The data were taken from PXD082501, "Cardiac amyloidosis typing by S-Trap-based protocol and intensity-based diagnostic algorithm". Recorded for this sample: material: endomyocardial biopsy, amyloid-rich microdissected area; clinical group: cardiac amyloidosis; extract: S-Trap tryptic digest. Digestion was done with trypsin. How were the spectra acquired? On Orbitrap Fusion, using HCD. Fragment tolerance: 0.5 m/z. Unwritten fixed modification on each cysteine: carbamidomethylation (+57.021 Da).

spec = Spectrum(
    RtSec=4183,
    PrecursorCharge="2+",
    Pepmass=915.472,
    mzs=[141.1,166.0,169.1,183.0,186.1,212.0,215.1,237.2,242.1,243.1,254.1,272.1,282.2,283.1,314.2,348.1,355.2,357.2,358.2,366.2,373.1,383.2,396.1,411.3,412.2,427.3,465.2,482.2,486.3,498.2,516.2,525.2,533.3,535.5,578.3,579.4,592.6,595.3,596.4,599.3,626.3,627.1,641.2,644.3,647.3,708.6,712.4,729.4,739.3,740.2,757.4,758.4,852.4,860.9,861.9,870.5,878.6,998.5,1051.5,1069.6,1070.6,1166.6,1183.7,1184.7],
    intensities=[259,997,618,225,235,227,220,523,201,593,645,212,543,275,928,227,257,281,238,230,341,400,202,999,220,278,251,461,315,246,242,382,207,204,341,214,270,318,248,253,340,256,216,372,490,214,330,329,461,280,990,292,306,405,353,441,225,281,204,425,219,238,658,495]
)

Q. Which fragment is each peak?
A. {"y1 +F": 166.0, "y2 +A": 237.2, "y3 +E": 366.2, "y6 +PAL": 647.3, "b3 +GTL": 272.1, "b5 +ED": 516.2, "b6 +Q": 644.3, "b7 +I": 757.4, "b8 +I": 870.5, "b9 +Q": 998.5, "b10 +A": 1069.6, "b11 +N": 1183.7, "y3-H2O": 348.1, "y5-NH3": 533.3, "b2-H2O": 141.1, "b3-H2O": 254.1, "b4-H2O": 383.2, "b5-H2O": 498.2, "b6-H2O": 626.3, "b10-H2O": 1051.5, "b11-NH3": 1166.6, "a7": 729.4, "b7 M+1": 758.4, "b10 M+1": 1070.6, "b11 M+1": 1184.7}

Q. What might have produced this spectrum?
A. GTLEDQIIQANPALEAF
Confidence: secure

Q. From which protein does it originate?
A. Myosin-6 (MYH6, P13533), residues 215 to 231 (other genes whose proteins hold it: 1).

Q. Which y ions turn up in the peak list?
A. y1, y2, y3 and y6.